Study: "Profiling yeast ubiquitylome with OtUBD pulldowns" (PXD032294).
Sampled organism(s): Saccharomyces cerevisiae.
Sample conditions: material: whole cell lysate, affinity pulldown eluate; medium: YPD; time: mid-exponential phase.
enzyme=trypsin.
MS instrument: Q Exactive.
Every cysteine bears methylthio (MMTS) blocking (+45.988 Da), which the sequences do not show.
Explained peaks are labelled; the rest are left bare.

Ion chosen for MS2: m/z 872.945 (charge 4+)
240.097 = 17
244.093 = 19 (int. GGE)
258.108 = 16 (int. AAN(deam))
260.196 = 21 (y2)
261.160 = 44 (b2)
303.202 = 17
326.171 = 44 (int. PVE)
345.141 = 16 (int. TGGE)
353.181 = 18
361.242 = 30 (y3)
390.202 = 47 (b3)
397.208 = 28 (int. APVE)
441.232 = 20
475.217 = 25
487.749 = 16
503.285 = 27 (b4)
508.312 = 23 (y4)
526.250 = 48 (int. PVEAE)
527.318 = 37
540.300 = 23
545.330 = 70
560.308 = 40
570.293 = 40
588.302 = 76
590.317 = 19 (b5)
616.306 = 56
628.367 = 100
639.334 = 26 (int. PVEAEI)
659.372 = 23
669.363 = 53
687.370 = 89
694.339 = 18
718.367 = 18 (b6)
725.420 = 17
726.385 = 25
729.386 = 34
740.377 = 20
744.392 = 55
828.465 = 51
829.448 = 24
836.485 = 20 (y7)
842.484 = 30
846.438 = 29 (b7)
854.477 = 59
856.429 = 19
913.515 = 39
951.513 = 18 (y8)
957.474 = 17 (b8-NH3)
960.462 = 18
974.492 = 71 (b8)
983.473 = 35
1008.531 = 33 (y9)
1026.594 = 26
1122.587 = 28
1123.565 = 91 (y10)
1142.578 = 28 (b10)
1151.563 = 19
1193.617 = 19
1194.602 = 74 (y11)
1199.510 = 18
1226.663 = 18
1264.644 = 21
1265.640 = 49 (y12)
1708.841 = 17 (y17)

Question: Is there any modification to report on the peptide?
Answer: Yes. Modification(s): deamidation on N24.

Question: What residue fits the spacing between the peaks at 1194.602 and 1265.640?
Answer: A gap of 71.038 fits alanine (A), residue mass 71.037.

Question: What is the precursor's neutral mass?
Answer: Computed: 3487.751 Da. Method: (m/z − 1.00728) × 4.

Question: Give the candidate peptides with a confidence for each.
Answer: FIELSQQQPAPVEAEITGGEVAAN(deam)GDNTLFTIK
Confidence in the match: 0.95

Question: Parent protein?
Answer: Actin-related protein 2/3 complex subunit 2 (ARC35, P53731), residues 139 to 171.

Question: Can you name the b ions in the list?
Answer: b2, b3, b4, b5, b6, b7, b8 and b10.

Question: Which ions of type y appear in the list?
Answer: y2, y3, y4, y7, y8, y9, y10, y11, y12 and y17.

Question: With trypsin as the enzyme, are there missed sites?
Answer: Missed sites: 0.